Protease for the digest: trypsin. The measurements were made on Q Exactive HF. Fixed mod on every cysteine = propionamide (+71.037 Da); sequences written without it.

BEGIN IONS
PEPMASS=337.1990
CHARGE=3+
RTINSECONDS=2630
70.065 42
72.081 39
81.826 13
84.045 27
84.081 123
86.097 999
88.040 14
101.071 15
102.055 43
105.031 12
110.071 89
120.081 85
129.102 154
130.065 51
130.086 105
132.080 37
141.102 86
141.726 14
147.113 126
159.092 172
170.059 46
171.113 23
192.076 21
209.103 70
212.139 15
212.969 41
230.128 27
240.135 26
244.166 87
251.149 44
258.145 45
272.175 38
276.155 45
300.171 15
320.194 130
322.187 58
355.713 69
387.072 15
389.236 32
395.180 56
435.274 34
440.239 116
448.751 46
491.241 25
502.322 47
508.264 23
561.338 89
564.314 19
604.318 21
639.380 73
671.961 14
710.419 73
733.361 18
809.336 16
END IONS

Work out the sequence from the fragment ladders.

Neutral precursor mass: 1008.575 Da, from m/z 337.1990 at charge 3+.

y ions: C-terminus first, starting mass water plus a proton (19.018):
y1 147.113: +128.095 = K
y2 276.155: +129.042 = E
y3 389.236: +113.081 = L/I
y4 502.322: +113.086 = L/I
y5 639.380: +137.058 = H
y6 710.419: +71.039 = A
Subtract the last y ion from the whole peptide (MH+): 299.16 = a gap that fits L/I + W (order open)

b ladder (N-terminus first), start = proton (1.007):
b2 300.171: +299.164 = a gap that fits L/I + W (order open)
b4 508.264: +208.093 = a gap that fits A + H (order open)

Reading, N- to C-terminus: {299.164}AHLLEK (unresolved stretches are given as masses). Each L may be isoleucine.

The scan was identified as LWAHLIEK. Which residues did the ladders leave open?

The gap of 299.164 is LW, calculated 299.163.
Its calculated mass is 1008.576 Da, and the precursor gives 1008.575.

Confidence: confident
Matched peaks: 86.097 (imm(L/I)); 159.092 (imm(W)); 129.102 (y(1)-H2O); 320.194 (y(5)^2); 147.113 (y(1)); 84.081 (imm(K-NH3)); 440.239 (y(7)-NH3^2); 130.086 (y(1)-NH3); 110.071 (imm(H)); 710.419 (y(6)); 639.380 (y(5)); 209.103 (internal AH); 355.713 (y(6)^2); 322.187 (internal AHL); 395.180 (internal WAH); 502.322 (y(4)); 448.751 (y(7)^2); 258.145 (y(2)-H2O); 276.155 (y(2)); 251.149 (internal HL); 102.055 (imm(E)); 272.175 (a(2)); 435.274 (internal AHLI); 389.236 (y(3)); 84.045 (imm(E-H2O)); 508.264 (b(4)); 300.171 (b(2))